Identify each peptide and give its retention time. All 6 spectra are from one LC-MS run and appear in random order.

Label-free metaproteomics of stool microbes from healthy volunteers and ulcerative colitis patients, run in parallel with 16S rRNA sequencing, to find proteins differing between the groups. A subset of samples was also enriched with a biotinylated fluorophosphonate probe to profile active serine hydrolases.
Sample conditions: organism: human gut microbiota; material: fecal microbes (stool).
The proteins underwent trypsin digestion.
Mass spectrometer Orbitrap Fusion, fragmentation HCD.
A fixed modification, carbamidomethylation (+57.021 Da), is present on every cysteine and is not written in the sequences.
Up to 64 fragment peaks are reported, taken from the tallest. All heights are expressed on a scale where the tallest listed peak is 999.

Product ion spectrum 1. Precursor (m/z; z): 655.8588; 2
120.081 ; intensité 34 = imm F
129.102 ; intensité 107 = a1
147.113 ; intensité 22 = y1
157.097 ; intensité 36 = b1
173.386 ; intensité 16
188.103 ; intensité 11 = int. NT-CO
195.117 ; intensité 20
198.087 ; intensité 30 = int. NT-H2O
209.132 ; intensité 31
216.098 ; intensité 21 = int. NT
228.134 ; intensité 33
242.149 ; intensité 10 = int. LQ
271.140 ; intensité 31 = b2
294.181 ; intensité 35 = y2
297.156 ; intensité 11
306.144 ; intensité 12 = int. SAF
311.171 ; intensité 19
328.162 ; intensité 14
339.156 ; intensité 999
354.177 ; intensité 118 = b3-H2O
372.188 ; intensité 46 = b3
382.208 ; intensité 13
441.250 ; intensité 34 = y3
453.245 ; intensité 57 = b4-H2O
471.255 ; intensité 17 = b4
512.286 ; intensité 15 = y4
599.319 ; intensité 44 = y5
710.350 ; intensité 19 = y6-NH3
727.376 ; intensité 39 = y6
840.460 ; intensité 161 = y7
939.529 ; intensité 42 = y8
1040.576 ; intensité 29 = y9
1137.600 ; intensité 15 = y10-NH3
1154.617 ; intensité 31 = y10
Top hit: [Carbamyl]-INTVLQSAFFK, 0.90
Eluted at 208.0 min

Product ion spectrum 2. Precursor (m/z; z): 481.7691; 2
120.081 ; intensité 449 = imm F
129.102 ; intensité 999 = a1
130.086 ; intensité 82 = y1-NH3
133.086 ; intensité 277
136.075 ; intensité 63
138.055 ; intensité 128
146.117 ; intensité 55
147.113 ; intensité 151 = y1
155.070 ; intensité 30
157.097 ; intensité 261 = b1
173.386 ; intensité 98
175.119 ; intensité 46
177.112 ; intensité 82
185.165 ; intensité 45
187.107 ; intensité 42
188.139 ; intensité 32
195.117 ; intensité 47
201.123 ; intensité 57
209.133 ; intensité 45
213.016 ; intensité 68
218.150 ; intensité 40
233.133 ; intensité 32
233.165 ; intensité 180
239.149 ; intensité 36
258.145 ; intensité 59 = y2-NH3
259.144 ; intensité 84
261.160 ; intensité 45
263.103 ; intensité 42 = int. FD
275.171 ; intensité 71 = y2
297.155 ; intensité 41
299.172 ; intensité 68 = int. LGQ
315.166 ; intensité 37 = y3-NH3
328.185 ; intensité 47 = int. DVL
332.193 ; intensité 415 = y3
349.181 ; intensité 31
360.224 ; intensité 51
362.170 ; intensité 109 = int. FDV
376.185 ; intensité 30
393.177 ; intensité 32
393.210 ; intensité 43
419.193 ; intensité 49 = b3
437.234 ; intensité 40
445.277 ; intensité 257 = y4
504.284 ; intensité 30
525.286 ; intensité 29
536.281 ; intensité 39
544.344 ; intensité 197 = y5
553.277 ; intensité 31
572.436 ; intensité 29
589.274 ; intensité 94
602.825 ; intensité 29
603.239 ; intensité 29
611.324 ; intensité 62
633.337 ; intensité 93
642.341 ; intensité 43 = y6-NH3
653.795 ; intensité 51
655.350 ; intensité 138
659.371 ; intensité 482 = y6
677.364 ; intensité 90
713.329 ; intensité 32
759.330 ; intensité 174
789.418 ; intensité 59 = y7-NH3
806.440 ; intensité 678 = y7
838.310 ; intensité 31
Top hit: [Carbamyl]-IFDVLGQK, 0.85
Eluted at 186.0 min

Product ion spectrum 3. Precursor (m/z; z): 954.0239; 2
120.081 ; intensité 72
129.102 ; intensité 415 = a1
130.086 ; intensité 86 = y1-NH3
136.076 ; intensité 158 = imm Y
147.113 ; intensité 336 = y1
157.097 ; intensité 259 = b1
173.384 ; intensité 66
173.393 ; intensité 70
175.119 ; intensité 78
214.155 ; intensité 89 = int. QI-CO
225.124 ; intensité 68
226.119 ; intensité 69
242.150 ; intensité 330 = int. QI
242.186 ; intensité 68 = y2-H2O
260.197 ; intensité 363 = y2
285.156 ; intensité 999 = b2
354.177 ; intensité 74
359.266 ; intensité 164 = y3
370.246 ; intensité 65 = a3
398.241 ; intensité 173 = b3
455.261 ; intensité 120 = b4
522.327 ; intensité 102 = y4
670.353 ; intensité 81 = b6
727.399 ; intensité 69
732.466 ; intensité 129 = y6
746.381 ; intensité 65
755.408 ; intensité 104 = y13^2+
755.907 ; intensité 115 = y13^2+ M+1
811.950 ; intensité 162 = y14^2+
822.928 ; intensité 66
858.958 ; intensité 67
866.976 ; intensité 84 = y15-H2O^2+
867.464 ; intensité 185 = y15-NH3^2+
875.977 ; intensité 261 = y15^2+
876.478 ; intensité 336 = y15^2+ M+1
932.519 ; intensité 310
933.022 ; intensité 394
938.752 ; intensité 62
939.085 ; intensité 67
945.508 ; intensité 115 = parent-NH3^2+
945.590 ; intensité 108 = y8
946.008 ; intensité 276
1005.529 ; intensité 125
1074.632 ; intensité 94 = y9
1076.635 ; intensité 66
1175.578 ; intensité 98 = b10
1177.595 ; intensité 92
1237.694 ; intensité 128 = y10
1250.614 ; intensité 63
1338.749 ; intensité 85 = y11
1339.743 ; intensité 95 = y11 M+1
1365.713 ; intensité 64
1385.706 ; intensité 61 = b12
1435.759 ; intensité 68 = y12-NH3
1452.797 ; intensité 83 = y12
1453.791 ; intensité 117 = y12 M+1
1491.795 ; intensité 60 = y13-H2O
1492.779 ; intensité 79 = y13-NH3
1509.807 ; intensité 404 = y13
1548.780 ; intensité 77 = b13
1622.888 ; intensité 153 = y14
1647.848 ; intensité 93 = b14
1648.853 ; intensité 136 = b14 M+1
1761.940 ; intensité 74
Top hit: [Carbamyl]-IQIGNTYEGRPIYVLK, 0.90
Eluted at 155.2 min

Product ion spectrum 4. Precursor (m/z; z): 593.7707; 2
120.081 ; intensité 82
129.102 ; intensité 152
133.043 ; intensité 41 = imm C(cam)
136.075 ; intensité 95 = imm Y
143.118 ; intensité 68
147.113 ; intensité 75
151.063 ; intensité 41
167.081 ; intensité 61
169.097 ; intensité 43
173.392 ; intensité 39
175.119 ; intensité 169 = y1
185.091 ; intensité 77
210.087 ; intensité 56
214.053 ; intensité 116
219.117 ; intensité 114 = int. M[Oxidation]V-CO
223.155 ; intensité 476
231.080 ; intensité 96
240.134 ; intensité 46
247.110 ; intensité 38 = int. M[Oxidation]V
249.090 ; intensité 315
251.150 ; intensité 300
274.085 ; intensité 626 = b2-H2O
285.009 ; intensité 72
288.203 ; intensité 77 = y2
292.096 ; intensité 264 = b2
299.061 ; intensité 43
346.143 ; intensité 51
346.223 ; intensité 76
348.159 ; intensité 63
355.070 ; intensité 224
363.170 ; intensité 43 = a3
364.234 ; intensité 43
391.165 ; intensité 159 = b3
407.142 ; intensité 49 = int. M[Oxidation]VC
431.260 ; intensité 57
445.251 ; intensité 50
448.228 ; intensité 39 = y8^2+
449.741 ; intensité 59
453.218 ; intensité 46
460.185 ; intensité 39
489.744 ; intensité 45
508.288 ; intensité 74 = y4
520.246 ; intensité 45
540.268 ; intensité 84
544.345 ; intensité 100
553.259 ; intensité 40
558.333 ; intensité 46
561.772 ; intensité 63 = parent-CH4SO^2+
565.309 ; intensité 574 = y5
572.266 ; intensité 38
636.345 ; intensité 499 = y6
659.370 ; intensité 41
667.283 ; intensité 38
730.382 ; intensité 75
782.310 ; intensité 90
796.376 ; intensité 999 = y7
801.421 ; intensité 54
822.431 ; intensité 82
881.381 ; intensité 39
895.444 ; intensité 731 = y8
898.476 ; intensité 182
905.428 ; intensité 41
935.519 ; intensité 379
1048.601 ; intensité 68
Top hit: [Carbamyl]-TM[Oxidation]VCAGGYIR, 0.90
Eluted at 76.9 min

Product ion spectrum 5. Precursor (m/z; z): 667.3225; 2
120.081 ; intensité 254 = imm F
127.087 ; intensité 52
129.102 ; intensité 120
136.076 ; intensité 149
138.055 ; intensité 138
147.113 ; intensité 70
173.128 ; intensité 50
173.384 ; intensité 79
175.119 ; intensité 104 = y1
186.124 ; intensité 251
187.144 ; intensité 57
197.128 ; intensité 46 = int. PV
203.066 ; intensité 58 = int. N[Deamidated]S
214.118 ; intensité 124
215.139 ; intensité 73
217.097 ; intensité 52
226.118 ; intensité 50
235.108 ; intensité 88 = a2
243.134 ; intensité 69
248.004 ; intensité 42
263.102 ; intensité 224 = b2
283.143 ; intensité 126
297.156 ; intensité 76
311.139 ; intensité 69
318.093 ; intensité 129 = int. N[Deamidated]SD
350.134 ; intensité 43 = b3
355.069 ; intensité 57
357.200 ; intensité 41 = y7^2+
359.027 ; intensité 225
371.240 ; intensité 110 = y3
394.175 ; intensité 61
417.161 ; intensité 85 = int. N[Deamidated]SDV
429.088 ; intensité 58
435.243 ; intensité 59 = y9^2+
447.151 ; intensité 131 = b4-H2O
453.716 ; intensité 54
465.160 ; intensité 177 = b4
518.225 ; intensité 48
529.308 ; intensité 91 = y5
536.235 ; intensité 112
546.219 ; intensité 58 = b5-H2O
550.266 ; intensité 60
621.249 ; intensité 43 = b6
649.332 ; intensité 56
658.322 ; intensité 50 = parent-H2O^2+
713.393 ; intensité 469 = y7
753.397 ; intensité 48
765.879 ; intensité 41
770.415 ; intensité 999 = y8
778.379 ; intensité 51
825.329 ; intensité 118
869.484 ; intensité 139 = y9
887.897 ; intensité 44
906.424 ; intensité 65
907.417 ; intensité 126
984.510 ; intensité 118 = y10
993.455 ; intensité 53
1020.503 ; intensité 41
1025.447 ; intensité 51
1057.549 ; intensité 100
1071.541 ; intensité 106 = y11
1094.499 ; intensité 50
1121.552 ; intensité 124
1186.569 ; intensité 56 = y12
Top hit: FN[Deamidated]SDVGPSGTPVR, 0.99
Eluted at 56.3 min

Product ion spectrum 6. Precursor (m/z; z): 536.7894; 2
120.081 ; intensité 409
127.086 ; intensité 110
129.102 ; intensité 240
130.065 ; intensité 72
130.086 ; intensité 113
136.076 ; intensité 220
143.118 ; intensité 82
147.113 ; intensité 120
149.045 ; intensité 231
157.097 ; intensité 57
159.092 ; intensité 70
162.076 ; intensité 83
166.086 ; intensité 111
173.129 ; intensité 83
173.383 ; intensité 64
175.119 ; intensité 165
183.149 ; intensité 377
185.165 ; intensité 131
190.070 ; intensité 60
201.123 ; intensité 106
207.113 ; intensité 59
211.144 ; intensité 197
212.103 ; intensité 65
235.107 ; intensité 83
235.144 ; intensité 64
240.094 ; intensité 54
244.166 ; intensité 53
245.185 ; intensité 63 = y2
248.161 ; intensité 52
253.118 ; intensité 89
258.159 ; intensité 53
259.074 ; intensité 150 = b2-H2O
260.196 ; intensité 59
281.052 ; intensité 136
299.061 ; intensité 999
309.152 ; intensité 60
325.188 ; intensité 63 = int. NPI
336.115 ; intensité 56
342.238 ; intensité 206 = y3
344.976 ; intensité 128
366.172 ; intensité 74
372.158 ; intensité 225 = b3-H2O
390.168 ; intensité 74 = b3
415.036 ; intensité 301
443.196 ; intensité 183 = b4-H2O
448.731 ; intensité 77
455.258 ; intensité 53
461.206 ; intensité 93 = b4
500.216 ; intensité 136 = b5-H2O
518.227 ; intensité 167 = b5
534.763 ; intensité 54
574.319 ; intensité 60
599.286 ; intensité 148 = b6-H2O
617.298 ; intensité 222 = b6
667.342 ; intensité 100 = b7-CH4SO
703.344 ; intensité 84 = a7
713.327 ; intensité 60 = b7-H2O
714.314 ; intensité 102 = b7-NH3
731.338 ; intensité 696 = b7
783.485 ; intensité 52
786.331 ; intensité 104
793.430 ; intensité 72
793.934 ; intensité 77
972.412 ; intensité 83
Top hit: EM[Oxidation]LAGVNPII, 0.99
Eluted at 138.8 min